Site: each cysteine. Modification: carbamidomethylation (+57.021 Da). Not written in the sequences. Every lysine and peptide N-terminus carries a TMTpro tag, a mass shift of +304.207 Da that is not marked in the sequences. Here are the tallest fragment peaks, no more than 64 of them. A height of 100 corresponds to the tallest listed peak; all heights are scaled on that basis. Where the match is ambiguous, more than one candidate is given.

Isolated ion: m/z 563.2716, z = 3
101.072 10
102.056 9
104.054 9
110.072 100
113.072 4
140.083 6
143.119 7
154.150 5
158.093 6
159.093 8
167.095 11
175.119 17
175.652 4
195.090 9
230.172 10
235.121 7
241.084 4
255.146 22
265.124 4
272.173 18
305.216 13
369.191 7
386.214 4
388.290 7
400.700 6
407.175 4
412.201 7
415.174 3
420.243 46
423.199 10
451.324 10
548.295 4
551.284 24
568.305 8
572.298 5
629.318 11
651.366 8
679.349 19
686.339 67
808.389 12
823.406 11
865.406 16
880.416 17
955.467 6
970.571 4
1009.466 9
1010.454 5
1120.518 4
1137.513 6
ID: DMQEGHGGWNPR
Estimated probability: 99%
PTMs: only the fixed ones; Molecular formula: C65[13C]7H107N21[15N]2O22S; Calculated monoisotopic mass: 1686.7857 Da; Precursor error: +4.3 ppm; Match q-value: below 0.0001; Source protein: E3 ubiquitin-protein ligase MIB2 (Mib2, Q8R516); Species: Mus musculus; Neutral mass: 1686.793 Da; Residues the ladder does not order: none
Peak identities:
110.072,imm. H
686.339,y6
420.243,b1
551.284,b2
255.146,y2-NH3
679.349,b3
272.173,y2
175.119,y1
880.416,y8
865.406,b5
305.216,tag ion
808.389,b4
629.318,y5
823.406,y7
167.095,int GH-CO
101.072,imm. Q
102.056,imm. E
195.090,int GH
104.054,imm. M
1009.466,y9
159.093,imm. W
369.191,y3-NH3
412.201,y7++
1137.513,y10
158.093,y1-NH3
572.298,y4
386.214,y3
415.174,int GGWN

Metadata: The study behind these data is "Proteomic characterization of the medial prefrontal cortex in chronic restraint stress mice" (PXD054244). Sample origin: Mus musculus. Medial prefrontal cortex lysed in SDS buffer with protease inhibitors, reduced with DTT, alkylated with iodoacetamide, acetone precipitated, digested, TMT labelled; LC-MS/MS on Orbitrap Fusion Lumos. Sample details: material: medial prefrontal cortex. Enzymatic digestion was performed using trypsin. The instrument was Orbitrap Fusion Lumos.